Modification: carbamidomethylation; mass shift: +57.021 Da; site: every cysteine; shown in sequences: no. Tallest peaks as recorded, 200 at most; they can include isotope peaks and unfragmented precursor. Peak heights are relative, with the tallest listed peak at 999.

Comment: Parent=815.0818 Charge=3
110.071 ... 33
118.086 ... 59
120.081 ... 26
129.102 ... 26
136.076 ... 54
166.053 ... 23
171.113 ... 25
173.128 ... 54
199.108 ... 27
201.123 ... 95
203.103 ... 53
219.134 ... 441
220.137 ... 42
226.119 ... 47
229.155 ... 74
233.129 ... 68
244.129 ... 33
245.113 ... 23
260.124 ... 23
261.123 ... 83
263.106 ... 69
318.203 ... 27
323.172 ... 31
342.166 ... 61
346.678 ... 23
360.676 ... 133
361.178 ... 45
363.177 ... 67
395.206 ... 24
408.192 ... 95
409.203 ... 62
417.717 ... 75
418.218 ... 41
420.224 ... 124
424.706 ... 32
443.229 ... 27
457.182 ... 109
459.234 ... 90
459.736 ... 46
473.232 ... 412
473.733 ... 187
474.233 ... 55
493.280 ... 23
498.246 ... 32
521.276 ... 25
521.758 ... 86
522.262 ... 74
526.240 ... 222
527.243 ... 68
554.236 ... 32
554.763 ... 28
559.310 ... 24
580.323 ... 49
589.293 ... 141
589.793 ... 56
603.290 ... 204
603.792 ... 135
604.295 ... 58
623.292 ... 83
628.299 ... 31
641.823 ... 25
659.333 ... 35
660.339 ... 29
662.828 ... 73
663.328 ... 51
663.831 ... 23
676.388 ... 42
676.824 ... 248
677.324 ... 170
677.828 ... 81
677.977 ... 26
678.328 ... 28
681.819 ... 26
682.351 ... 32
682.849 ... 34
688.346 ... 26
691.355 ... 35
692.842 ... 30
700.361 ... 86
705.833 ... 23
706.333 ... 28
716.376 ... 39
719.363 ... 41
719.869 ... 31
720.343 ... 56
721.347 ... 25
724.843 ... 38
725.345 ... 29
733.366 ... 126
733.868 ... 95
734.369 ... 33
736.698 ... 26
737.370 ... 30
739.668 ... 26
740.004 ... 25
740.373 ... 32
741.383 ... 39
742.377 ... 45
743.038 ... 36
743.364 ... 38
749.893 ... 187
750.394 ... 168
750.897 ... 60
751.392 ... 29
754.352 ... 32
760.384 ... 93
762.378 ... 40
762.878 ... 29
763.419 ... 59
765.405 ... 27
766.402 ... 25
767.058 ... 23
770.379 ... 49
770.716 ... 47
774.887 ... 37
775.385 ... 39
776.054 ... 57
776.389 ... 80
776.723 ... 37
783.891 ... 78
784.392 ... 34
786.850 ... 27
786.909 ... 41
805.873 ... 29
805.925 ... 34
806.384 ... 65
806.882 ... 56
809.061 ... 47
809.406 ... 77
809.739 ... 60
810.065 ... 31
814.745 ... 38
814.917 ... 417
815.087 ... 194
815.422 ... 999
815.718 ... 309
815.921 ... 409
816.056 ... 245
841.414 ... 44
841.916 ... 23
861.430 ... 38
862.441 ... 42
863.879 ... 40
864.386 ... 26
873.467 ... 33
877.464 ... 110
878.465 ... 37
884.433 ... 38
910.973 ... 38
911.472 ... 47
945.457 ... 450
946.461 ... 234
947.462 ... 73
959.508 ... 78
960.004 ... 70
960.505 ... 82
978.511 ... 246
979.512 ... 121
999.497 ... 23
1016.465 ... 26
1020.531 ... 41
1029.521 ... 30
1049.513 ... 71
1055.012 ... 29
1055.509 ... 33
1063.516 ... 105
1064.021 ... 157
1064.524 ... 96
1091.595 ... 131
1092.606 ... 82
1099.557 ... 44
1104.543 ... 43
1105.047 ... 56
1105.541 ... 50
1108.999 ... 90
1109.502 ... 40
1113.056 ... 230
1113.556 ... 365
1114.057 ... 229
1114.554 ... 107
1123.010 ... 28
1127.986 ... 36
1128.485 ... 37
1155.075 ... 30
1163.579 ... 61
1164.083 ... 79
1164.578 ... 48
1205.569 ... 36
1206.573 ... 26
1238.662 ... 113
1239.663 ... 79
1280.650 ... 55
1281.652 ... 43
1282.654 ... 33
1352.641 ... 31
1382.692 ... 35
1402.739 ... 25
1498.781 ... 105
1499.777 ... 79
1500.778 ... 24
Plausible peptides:
#1 PQHYPPPQPYFITNSKTEVTV - 0.99
Modifications: none
Matched intensity: 57%
Backbone bonds with an ion: 17 of 20
Order not fixed by the main ion series: P1-Q2, K16-E18
Marked peaks: imm(H) 110.071 | y1 118.086 | imm(F) 120.081 | imm(Y) 136.076 | y2-H2O 201.123 | y2 219.134 | y2 M+1 220.137 | b2 226.119 | int(YP-CO) 233.129 | int(YP) 261.123 | y3 318.203 | int(PPQ) 323.172 | b6++ 360.676 | b6++ M+1 361.178 | b3 363.177 | int(PYF) 408.192 | b7++ 409.203 | int(PPPQ) 420.224 | b8++ 473.232 | b8++ M+1 473.733 | b8++ M+2 474.233 | a4 498.246 | int(PYFI) 521.276 | b9++ 521.758 | b9++ M+1 522.262 | b4 526.240 | b4 M+1 527.243 | b10++ 603.290 | b10++ M+1 603.792 | b10++ M+2 604.295 | b5 623.292 | y6 676.388 | b11++ 676.824 | b11++ M+1 677.324 | b11++ M+2 677.828 | b11++ M+3 678.328 | b6 720.343 | b6 M+1 721.347 | b12++ 733.366 | b12++ M+1 733.868 | b12++ M+2 734.369 | y13-NH3++ 741.383 | y13++ 749.893 | y13++ M+1 750.394 | y13++ M+2 750.897 | y7 763.419 | b13-H2O++ 774.887 | b13-H2O++ M+1 775.385 | b13++ 783.891 | b13++ M+1 784.392 | precursor-NH3+++ 809.406 | precursor-NH3+++ M+1 809.739 | y15++ 862.441 | y8 877.464 | y8 M+1 878.465 | b15++ 884.433 | y16++ 910.973 | y16++ M+1 911.472 | b8 945.457 | b8 M+1 946.461 | b8 M+2 947.462 | y17++ 959.508 | y17++ M+1 960.004 | y17++ M+2 960.505 | y9 978.511 | y9 M+1 979.512 | b18-NH3++ 1055.012 | b18-NH3++ M+1 1055.509 | b18++ 1063.516 | b18++ M+1 1064.021 | b18++ M+2 1064.524 | y10 1091.595 | y10 M+1 1092.606 | b19-NH3++ 1104.543 | b19-NH3++ M+1 1105.047 | b19-NH3++ M+2 1105.541 | b19++ 1113.056 | b19++ M+1 1113.556 | b19++ M+2 1114.057 | b19++ M+3 1114.554 | b20-NH3++ 1155.075 | b20++ 1163.579 | b20++ M+1 1164.083 | b20++ M+2 1164.578 | b10 1205.569 | b10 M+1 1206.573 | y11 1238.662 | y11 M+1 1239.663 | b11 1352.641 | y13 1498.781 | y13 M+1 1499.777 | y13 M+2 1500.778

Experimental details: The sample: run type: standard. Note that fragmentation was by HCD. Origin: chemical peptide synthesis.